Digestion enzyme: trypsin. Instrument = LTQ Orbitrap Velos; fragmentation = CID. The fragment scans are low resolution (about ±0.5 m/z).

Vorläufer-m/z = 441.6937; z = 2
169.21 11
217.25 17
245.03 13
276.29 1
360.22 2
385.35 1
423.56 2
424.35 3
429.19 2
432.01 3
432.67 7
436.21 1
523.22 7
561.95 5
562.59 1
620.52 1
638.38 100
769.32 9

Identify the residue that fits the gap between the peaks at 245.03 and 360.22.
Delta = 115.19; match: aspartate (D) (residue mass 115.03).

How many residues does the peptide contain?
7 residues long.

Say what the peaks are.
638.38 y5
217.25 a2
245.03 b2
769.32 y6
432.67 prec-H2O++
523.22 y4
360.22 b3
429.19 b4-H2O
436.21 y3
276.29 y2

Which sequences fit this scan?
IMDSC[Carbamidomethyl]TR, secure

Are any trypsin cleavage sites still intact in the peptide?
Zero.